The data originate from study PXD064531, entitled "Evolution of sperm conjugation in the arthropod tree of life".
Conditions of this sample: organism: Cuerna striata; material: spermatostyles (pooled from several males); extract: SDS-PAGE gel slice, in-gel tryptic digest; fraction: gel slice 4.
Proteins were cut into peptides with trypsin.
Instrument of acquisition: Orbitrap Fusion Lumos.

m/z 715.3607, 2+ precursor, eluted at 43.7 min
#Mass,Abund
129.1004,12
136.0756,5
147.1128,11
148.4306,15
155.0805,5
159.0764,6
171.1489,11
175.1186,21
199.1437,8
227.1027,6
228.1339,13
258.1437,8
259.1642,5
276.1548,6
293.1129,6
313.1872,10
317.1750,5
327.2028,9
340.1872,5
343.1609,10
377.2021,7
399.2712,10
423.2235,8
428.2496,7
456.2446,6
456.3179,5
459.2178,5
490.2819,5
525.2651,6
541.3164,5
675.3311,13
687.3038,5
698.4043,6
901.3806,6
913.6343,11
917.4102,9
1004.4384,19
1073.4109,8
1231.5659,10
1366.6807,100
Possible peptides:
  VVNLSSC[Carbamidomethyl]EGHLSK - 99%
Elemental formula: C59H100N18O21S | Monoisotopic mass: 1428.7031 Da | Precursor mass error: +2.6 ppm | Matched intensity: 25% | Cleavages seen: 6 of 12 | Observed mass: 1428.707 Da | Stretches of unproven order: S6-E8, G9-S12
Peak labels:
1004.4384	y9
129.1004	y1-H2O
171.1489	a2
147.1128	y1
313.1872	b3
1231.5659	y11
327.2028	int VNL
917.4102	y8
199.1437	b2
459.2178	y8++
541.3164	y5